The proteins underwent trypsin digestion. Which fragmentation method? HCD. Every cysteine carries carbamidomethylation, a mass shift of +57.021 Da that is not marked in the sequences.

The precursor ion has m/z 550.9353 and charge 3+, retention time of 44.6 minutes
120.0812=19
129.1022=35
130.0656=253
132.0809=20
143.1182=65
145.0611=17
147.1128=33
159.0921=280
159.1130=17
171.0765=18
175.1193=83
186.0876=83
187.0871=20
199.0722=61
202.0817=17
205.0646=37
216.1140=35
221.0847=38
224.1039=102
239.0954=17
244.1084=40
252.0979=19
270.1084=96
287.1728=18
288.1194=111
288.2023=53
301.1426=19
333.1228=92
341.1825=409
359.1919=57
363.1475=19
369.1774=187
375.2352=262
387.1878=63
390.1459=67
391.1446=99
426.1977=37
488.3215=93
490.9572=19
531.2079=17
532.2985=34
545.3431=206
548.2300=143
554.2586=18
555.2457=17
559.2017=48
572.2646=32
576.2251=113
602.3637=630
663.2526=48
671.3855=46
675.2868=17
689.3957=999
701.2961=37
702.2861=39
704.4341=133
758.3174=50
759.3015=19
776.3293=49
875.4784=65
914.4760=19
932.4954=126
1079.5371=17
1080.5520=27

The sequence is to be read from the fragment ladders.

Precursor m/z = 550.9353, charge = 3+, neutral mass = 1649.784 Da.

The y ladder begins at 19.018 (water plus a proton) and is read from the C-terminus:
y1 175.1193: +156.1015 = R
y2 288.2023: +113.0830 = L/I
y3 375.2352: +87.0329 = S
y4 488.3215: +113.0863 = L/I
y5 545.3431: +57.0216 = G
y6 602.3637: +57.0206 = G
y7 689.3957: +87.0320 = S
y8 875.4784: +186.0827 = W
y9 932.4954: +57.0170 = G
y10 1079.5371: +147.0417 = M(+15.99)
MH+ - last y ion: 571.25 = an unread stretch

b ions: N-terminus first, starting mass one proton (1.007):
b ion 288.1194: +287.1121 = a mass that would fit T + W
b ion 387.1878: +99.0684 = V
b ion 572.2646: +185.0768 = a mass that would fit A + N, or G + Q
b ion 776.3293: +204.0647 = a mass that would fit G + M(+15.99)

These singly charged ions give only part of the sequence: [287.1121]V[185.0768]M[+15.9949]GWSGGLSLR. Leu and Ile weigh the same, so both are written L.

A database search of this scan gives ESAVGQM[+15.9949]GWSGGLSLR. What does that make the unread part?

Gap 287.1121 -> ESA (287.112)
Gap 185.0768 -> GQ (185.080)
Its calculated mass is 1649.783 Da, and the precursor gives 1649.784.

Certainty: almost certain, 99%
Fragment matches: 175.12 (y(1)), 288.20 (y(2)), 375.24 (y(3)), 488.32 (y(4)), 545.34 (y(5)), 602.36 (y(6)), 689.40 (y(7)), 875.48 (y(8)), 932.50 (y(9)), 1079.54 (y(10)), 288.12 (b(3)), 387.19 (b(4)), 572.26 (b(6)), 776.33 (b(8)), 671.39 (y(7)-H2O), 914.48 (y(9)-H2O), 199.07 (b(2)-H2O), 270.11 (b(3)-H2O), 369.18 (b(4)-H2O), 426.20 (b(5)-H2O), 554.26 (b(6)-H2O), 555.25 (b(6)-NH3), 701.30 (b(7)-H2O), 702.29 (b(7)-NH3), 758.32 (b(8)-H2O), 759.30 (b(8)-NH3), 359.19 (a(4)), 145.06 (internal-SG), 186.09 (internal-GQ), 202.08 (internal-SGG), 205.06 (internal-M[+15.9949]G), 216.11 (internal-GW-CO), 244.11 (internal-GW), 333.12 (internal-GQM[+15.9949]), 390.15 (internal-GQM[+15.9949]G), 391.14 (internal-M[+15.9949]GW), 159.09 (immonium W)